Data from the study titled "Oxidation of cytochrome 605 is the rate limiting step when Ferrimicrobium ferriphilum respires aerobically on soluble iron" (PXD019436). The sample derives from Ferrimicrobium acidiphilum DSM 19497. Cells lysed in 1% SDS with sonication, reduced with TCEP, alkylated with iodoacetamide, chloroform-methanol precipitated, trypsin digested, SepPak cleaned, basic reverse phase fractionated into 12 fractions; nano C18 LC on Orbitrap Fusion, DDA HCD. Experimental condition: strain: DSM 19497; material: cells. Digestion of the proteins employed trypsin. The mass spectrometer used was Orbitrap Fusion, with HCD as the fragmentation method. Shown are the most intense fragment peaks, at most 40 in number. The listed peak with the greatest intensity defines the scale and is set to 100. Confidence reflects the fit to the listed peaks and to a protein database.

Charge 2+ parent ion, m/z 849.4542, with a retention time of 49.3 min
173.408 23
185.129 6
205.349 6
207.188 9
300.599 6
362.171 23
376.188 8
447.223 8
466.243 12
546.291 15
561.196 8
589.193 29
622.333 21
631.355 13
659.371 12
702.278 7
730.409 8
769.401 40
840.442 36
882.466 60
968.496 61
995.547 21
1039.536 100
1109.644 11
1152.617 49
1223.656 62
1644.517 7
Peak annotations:
y4+: 466.243
y6+ +GV: 622.333
y7+ +F: 769.401
y8+ +A: 840.442
y9+ +Q: 968.496
y10+ +A: 1039.536
y11+ +L: 1152.617
y12+ +A: 1223.656
b3+ +VDF: 362.171
b5+ +IA: 546.291
b6+ +L: 659.371
b7+ +A: 730.409
IA internal: 185.129
DFI internal: 376.188
DFIA internal: 447.223
Rank 1: VDFIALAQAFGVAGYR - very high, 99%
Molecular formula: C80H120N20O21 | Monoisotopic mass: 1696.8937 Da | Bond coverage: 9 of 15 | From protein: Putative acetolactate synthase large subunit IlvX (ilvX2, A0A0D8FTX8) | Position in protein: 526-541 | Taxon: Ferrimicrobium acidiphilum